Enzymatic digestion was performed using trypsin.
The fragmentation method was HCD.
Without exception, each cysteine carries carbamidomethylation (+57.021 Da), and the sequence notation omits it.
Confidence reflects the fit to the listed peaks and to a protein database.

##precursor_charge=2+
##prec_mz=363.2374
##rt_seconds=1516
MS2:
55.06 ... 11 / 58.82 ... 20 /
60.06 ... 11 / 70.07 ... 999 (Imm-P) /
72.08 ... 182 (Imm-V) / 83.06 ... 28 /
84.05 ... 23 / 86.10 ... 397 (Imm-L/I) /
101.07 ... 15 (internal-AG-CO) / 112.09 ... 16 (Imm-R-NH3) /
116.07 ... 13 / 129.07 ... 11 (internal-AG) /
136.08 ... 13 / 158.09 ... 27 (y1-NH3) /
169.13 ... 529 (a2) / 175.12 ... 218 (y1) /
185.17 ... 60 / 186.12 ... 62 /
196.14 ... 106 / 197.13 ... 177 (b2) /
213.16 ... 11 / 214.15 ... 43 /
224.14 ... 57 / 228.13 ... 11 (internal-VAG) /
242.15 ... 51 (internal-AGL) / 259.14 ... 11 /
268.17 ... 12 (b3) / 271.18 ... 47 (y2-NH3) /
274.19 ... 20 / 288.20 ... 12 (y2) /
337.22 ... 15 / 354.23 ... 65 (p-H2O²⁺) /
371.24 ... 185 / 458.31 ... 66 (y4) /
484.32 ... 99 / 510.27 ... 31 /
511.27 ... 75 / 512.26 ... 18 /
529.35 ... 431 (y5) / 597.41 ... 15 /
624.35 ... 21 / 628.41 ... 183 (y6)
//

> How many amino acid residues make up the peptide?
It has 7 residues.

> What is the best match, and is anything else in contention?
  PVAGLLR 98%